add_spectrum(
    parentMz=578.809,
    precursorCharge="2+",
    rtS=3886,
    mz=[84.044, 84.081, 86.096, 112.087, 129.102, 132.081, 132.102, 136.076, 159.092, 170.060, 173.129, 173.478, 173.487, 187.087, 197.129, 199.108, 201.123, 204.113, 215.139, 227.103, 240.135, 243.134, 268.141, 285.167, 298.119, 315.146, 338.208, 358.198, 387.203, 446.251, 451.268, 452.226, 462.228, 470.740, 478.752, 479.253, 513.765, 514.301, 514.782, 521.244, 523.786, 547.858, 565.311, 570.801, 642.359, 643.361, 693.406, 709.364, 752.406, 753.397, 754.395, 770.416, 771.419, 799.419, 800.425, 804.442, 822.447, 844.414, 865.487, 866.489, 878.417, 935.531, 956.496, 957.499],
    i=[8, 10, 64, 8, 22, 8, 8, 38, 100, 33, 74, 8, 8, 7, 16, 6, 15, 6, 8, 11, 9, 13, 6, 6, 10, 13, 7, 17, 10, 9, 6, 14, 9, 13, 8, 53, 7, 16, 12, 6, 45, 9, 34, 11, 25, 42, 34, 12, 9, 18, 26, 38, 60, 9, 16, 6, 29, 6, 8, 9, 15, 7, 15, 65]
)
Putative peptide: SLWQQRPEL
Est. probability: 99%
Explained intensity: 36% | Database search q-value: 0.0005 | Organism: Homo sapiens | Measured neutral mass: 1155.603 Da | Order not shown by the fragments: S1-L2, P7-E8
Fragment assignments: y1 +L (132.10), y3 +PE (358.20), y4 +R (514.30), y5 +Q (642.36), y6 +Q (770.42), y7 +W (956.50), y7 2+ (478.75), b2 +SL (201.12), b3 +W (387.20), b6 +QQR (799.42), y2-H2O (243.13), y6-H2O (752.41), y6-NH3 (753.40), a2 (173.13), Imm-E-H2O (84.04), Imm-L/I (86.10), Imm-R-NH3 (112.09), Imm-W (159.09)

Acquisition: Sampled organism(s): Homo sapiens. Sample conditions: run type: fraction series; strain: SK-N-MC expressing HLA-A*02:01; material: cells; health: Ewing sarcoma; treatment: interferon gamma; dose: 100 IU/mL; time: 24 h; extract: HLA class I peptides (bb7.2 immunoprecipitation); fraction: 2. Note that the peptides were measured with no protease digestion. Acquisition details: instrument Orbitrap Fusion, fragmentation HCD.